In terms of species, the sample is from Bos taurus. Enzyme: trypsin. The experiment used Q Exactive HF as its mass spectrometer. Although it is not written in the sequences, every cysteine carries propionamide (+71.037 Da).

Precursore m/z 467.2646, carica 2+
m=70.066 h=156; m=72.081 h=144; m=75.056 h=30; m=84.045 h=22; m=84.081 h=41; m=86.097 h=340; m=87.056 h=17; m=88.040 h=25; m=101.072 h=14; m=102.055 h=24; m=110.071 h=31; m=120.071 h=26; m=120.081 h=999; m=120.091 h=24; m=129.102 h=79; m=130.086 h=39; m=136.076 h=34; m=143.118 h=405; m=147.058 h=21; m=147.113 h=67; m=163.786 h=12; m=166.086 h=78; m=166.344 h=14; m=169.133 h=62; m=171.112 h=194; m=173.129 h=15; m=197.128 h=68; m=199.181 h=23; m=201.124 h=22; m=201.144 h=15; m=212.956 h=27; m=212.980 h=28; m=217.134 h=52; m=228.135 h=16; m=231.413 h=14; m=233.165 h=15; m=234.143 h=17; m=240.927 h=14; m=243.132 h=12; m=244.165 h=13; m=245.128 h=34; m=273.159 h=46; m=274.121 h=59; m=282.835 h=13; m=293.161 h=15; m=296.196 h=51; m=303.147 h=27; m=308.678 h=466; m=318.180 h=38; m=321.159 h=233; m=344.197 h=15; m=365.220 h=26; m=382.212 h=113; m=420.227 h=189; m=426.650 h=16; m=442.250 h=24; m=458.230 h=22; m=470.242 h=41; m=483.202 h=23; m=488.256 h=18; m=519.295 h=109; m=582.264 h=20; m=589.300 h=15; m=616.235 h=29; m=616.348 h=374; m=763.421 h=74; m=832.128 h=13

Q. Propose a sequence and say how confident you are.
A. GIFPVVCK, confident, 99%

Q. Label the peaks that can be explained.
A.
70.066,immonium P
72.081,immonium V
84.081,immonium K-NH3
86.097,immonium L/I
120.081,immonium F
129.102,y1-H2O
130.086,y1-NH3
143.118,a2
147.113,y1
169.133,internal PV-CO
171.112,b2
197.128,internal PV
217.134,internal FP-CO
245.128,internal FP
274.121,internal VC
296.196,internal PVV
303.147,y2-H2O
308.678,y5^2
318.180,b3
321.159,y2
344.197,internal FPV
382.212,y6^2
420.227,y3
470.242,internal PVVC
519.295,y4
616.348,y5
763.421,y6

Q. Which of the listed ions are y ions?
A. y1, y2, y3, y4, y5 and y6.

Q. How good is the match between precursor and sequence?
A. Error -0.8 ppm vs. calculated m/z 467.2650.

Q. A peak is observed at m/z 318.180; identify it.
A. At m/z 318.180 the ion is b3, which denotes the first 3 residues (GIF), charge 1+.

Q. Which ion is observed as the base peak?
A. What appears at m/z 120.081 is immonium F, namely the immonium ion of phenylalanine.